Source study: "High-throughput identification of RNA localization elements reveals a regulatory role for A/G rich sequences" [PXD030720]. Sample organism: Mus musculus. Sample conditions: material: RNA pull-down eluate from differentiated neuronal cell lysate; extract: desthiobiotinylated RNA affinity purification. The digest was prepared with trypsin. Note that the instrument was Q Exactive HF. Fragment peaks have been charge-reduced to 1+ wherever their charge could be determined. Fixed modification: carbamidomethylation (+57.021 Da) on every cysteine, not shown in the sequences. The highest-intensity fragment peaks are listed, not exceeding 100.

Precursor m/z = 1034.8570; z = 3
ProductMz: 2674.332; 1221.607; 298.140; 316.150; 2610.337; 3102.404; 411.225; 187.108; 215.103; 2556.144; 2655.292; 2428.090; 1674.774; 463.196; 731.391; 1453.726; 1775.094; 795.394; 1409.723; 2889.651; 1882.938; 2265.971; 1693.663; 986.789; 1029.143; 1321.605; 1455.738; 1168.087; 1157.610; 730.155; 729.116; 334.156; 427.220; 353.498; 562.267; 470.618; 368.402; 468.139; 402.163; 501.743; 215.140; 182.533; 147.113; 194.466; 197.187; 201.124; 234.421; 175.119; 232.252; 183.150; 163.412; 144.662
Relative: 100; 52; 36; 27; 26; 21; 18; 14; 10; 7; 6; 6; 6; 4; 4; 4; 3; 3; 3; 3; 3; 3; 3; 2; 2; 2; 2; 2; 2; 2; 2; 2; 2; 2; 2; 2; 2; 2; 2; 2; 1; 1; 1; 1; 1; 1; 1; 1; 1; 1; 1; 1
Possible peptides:
- DVTLPLEAERPLVTDMTPSLETEM[Oxidation]TLGK (prob. 0.90)
Elemental formula: C133H224N32O48S2
Precursor mass error: -0.7 ppm
Bonds covered: 7 of 27
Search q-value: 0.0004
Organism: Mus musculus
Identified fragments:
147.113	y1
187.108	a2
201.124	y4-NH3++
215.103	b2
215.140	internal TL
298.140	b3-H2O
316.150	b3
411.225	b4-H2O
427.220	internal PSLE
731.391	y7-CH4SO
795.394	y7
1157.610	y11-CH4SO
1168.087	y21++
1221.607	y11
2610.337	y24-CH4SO
2674.332	y24